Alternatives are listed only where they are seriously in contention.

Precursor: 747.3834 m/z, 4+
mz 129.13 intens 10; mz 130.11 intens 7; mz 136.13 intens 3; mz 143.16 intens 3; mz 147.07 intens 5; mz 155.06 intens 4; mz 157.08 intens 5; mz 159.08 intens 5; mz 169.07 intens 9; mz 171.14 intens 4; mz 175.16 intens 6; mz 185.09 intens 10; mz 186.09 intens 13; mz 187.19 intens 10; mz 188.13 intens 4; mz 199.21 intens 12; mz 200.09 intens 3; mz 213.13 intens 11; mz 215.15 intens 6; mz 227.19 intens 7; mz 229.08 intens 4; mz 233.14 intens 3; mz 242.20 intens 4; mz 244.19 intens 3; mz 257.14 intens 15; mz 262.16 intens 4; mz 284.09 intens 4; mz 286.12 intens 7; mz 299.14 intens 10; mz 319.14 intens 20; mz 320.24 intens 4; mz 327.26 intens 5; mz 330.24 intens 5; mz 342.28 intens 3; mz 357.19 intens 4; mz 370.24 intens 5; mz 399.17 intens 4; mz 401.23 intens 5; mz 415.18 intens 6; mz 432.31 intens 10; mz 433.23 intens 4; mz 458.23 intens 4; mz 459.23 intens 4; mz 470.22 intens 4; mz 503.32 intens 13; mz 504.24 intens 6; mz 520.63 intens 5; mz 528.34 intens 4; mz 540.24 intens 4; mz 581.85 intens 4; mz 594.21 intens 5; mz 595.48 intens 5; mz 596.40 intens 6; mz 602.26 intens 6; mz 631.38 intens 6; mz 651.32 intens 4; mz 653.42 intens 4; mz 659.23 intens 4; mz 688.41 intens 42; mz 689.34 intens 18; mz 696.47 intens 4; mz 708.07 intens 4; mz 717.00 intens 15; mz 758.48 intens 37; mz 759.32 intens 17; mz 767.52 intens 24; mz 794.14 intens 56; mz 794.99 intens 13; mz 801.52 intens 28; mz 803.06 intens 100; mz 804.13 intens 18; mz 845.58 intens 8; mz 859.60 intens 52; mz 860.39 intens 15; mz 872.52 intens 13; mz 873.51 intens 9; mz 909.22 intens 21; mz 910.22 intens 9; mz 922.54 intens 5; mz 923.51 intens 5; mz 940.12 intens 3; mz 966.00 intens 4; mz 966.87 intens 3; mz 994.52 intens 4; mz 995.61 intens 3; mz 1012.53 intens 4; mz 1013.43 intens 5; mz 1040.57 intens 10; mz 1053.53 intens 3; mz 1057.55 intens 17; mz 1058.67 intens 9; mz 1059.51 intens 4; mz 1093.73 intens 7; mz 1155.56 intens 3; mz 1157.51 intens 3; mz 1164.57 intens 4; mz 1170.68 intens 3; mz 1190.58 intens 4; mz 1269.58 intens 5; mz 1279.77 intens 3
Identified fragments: 803.06 b15²⁺, 794.14 b15-H2O²⁺, 859.60 b16²⁺, 688.41 y7, 758.48 y22³⁺ or b14-H2O²⁺, 801.52 y8, 767.52 b14²⁺, 909.22 b17²⁺ or b27³⁺, 319.14 y3, 689.34 y7 isotope, 1057.55 y11, 717.00 b13²⁺, 872.52 y9, 503.32 y5, 432.31 y4, 129.13 y1-H2O, 1040.57 y11-NH3, 873.51 y9 isotope, 1058.67 y11 isotope, 286.12 b3, 1093.73 b21²⁺, 631.38 y6, 415.18 b4, 504.24 y5 isotope, 147.07 y1, 262.16 y2, 528.34 b5, 433.23 y4 isotope, 155.06 b2-H2O, 244.19 y2-H2O, 1170.68 y12
What it could be:
1. GDIEIEGHHTVEDTAIVLGQALGQALGDK	0.99
Mods: none; Elemental formula: C128H208N36O46; Calculated mass: 2985.5043 Da; Mass error: +0.1 ppm; Cleavages seen: 18 of 28; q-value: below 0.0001; Source protein: Imidazoleglycerol-phosphate dehydratase (hisB, A0QX83); Protein positions: 62-90; Organism: Mycolicibacterium smegmatis; Residues the ladder does not order: G1-I3, E6-D13, G19-Q20

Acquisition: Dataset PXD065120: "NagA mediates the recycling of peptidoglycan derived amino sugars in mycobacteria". The biological source of the sample is Mycolicibacterium smegmatis. The sample: material: whole cells; medium: Middlebrook 7H9; time: mid-exponential phase (OD600 0.8); genotype: wild type. The protease here was trypsin. The peptides were measured on Orbitrap Fusion. Fragment tolerance: 0.5 m/z.